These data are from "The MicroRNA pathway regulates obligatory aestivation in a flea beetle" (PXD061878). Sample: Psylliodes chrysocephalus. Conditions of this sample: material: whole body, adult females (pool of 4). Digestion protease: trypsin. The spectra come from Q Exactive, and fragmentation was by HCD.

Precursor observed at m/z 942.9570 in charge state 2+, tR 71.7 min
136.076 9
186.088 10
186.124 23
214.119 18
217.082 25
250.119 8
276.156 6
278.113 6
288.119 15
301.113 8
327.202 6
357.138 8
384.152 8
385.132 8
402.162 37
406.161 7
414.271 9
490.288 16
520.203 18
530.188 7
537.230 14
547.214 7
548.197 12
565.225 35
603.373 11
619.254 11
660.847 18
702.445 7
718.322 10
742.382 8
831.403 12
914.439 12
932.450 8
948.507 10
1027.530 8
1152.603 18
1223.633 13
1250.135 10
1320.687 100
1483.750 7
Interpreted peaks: y12+ (1320.687) | b4+ (402.162) | b5+ (565.225) | b2+ (217.082) | y12++ (660.847) | y10+ (1152.603) | y4+ (490.288) | b3+ (288.119) | a5+ (537.230) | y11+ (1223.633) | b5-NH3+ (548.197) | int PAGFMD (619.254) | y5+ (603.373) | y8+ (948.507) | int AN (186.088) | immonium Y (136.076) | int NY-CO (250.119) | int DAN (301.113) | b4-NH3+ (385.132) | b4-H2O+ (384.152) | y13++ (742.382) | b5-H2O+ (547.214) | y13+ (1483.750) | y6+ (702.445) | y2+ (276.156) | int NY (278.113)
Suggested sequence: TDANYPAGFMDVITIEK
Chance of being right: 99%
Molecular formula: C84H129N19O28S | Error: +1.0 ppm | Backbone bonds with an ion: 11 of 16 | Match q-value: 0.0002 | Source protein: 40S ribosomal protein S4 (PSYICH_LOCUS8895, A0A9P0CVN0) | Protein positions: 78-94